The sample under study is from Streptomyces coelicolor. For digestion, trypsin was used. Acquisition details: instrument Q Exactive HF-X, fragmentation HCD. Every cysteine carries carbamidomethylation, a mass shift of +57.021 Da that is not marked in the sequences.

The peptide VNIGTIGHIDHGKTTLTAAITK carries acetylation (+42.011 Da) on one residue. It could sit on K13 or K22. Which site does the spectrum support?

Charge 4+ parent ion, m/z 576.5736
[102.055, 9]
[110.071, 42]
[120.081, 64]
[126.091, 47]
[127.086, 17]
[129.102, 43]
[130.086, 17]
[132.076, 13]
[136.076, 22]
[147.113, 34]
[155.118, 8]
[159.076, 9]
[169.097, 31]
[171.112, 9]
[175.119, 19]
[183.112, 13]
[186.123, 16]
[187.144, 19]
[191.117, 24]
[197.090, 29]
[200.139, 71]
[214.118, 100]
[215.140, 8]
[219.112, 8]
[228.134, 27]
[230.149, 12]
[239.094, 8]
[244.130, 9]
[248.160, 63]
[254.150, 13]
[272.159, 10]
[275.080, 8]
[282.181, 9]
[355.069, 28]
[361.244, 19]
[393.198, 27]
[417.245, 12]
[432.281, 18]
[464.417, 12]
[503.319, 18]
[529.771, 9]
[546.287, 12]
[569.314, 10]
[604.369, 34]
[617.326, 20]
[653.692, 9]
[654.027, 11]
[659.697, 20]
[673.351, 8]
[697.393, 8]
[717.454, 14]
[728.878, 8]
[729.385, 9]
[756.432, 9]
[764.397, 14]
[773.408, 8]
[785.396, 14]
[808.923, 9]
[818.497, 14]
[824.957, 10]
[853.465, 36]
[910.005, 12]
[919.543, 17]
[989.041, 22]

Fits K13, not K22: y1 at 147.113, y2 at 248.160 and y6 at 604.369. K13 bears the modification, and the peptide is VNIGTIGHIDHGK[Acetyl]TTLTAAITK.

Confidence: 99%
Annotated peaks: 147.113 -> y1 +K; 248.160 -> y2 +T; 361.244 -> y3 +I; 432.281 -> y4 +A; 503.319 -> y5 +A; 604.369 -> y6 +T; 717.454 -> y7 +L; 818.497 -> y8 +T; 919.543 -> y9 +T; 756.432 -> y14(2+); 824.957 -> y15(2+) +H; 853.465 -> y16(2+) +G; 569.314 -> y16(3+); 910.005 -> y17(2+) +I; 989.041 -> y19(2+) +GT; 659.697 -> y19(3+); 697.393 -> y20(3+) +I; 214.118 -> b2 +VN; 129.102 -> y1-18; 130.086 -> y1-17; 230.149 -> y2-18; 197.090 -> b2-17; 785.396 -> b15-17(2+); 186.123 -> a2; 159.076 -> internal GT; 171.112 -> internal IG; 187.144 -> internal TI-28; 200.139 -> internal NI-28; 215.140 -> internal TI; 228.134 -> internal NI; 244.130 -> internal TAA; 254.150 -> internal K[Acetyl]T-18; 272.159 -> internal K[Acetyl]T; 110.071 -> H immonium; 126.091 -> K(ac)-17 immonium